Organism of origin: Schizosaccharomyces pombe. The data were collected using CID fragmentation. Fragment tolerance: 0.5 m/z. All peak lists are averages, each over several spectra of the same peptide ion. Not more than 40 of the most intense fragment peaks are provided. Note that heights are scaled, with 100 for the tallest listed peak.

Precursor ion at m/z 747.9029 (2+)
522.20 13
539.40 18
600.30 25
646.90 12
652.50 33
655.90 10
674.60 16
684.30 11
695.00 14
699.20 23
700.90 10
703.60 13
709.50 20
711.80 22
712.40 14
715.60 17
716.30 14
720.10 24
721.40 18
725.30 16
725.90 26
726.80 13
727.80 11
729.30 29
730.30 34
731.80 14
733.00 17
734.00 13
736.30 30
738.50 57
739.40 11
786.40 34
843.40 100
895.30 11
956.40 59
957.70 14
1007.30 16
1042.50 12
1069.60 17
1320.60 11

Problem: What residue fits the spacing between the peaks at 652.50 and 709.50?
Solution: A residue mass of 57.02, that of glycine (G), matches the observed gap of 57.00.

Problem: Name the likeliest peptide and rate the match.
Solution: ALLQIIGSVM(ox)DYR (99%)

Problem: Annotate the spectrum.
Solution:
- y4, 600.30
- y6, 786.40
- y7, 843.40
- y8, 956.40
- y9, 1069.60
- y11++, 655.90
- y12++, 712.40
- b5, 539.40
- b6, 652.50
- b7, 709.50
- b10, 1042.50
- b12, 1320.60
- prec-H2O++, 738.50

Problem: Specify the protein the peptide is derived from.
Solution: Iron-sulfur assembly protein 1 (isa1, P78859), residues 149 to 161.